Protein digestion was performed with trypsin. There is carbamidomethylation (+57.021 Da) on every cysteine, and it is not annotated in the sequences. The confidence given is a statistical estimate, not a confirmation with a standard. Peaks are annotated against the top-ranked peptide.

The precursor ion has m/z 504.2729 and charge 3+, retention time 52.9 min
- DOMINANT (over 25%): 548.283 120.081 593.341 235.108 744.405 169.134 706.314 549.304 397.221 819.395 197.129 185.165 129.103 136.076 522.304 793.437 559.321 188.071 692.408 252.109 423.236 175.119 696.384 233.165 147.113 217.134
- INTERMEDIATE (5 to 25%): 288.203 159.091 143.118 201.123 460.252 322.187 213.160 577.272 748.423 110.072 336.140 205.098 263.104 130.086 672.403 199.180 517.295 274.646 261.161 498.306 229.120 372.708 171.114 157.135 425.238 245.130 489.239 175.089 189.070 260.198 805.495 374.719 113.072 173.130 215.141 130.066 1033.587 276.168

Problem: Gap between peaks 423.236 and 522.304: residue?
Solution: That is a gap of 99.068, so it matches valine (V) (residue mass 99.068).

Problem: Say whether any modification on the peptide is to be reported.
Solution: None to report.

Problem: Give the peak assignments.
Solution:
110.072 → imm(H)
120.081 → imm(F)
175.119 → y1
252.109 → b2
276.168 → y2
423.236 → y3
522.304 → y4
577.272 → b5
593.341 → y5
692.408 → y6
706.314 → b6
805.495 → y7
819.395 → b7

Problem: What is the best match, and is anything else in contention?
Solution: HNPDLELVAVFTR (near certain)

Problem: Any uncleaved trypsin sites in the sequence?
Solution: No site was missed.

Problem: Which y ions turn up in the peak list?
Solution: y1, y2, y3, y4, y5, y6 and y7.